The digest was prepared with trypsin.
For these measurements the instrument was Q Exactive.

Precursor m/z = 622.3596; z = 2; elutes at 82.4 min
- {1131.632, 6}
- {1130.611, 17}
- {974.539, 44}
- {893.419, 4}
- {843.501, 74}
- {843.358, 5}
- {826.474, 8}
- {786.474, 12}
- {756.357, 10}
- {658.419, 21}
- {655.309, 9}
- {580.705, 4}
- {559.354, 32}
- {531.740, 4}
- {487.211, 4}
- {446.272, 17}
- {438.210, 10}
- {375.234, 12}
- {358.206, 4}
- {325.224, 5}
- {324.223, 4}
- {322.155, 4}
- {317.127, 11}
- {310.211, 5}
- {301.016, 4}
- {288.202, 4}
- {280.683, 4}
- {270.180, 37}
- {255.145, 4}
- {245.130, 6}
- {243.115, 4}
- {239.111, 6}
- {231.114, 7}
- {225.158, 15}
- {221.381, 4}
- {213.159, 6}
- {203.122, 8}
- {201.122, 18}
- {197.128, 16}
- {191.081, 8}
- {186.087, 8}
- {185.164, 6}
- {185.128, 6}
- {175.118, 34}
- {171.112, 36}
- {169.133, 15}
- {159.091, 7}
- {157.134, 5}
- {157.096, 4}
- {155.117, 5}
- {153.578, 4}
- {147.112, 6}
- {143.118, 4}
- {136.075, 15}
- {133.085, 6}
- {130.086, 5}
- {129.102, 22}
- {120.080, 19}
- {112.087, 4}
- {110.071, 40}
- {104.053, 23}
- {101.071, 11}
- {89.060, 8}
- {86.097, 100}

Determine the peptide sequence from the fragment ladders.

From precursor m/z 622.3596 and charge 2+, the neutral mass comes to 1242.705 Da.

y-ion series, C-terminus onward, starting at 19.018 (water plus a proton):
y1 175.118: +156.100 = R
y2 288.202: +113.084 = L/I
y3 375.234: +87.032 = S
y4 446.272: +71.038 = A
y5 559.354: +113.082 = L/I
y6 658.419: +99.065 = V
y7 786.474: +128.055 = Q
y8 843.501: +57.027 = G
y9 974.539: +131.038 = M
Last y ion to MH+: 269.17 = possibly L/I + R (order not shown)

The b series is read from the N-terminus and starts from a proton (1.007):
b2 171.112: +170.105 = possibly A + V, or G + L/I (order not shown)
b3 270.180: +99.068 = V

The steps fix <170.105>VMGQVLASLR, where a mass stands for residues that they leave open. Leu and Ile weigh the same, so both are written L.

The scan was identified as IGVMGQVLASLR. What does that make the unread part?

- IG: calculated 170.106, observed 170.105
Its calculated mass is 1242.712 Da, and the precursor gives 1242.705.

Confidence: near certain, 99%
Ion assignments:
86.097: L/I immonium
101.071: Q immonium
104.053: M immonium
112.087: R-NH3 immonium
129.102: int. GV-CO
143.118: a2
157.096: int. GV
157.134: int. LA-CO
171.112: b2
175.118: y1
185.128: int. LA
185.164: int. VL-CO
186.087: int. GQ
201.122: int. SL
203.122: int. VM-CO
213.159: int. VL
231.114: int. VM
270.180: b3
288.202: y2
317.127: int. MGQ
358.206: y3-NH3
375.234: y3
446.272: y4
559.354: y5
658.419: y6
786.474: y7
826.474: y8-NH3
843.501: y8
974.539: y9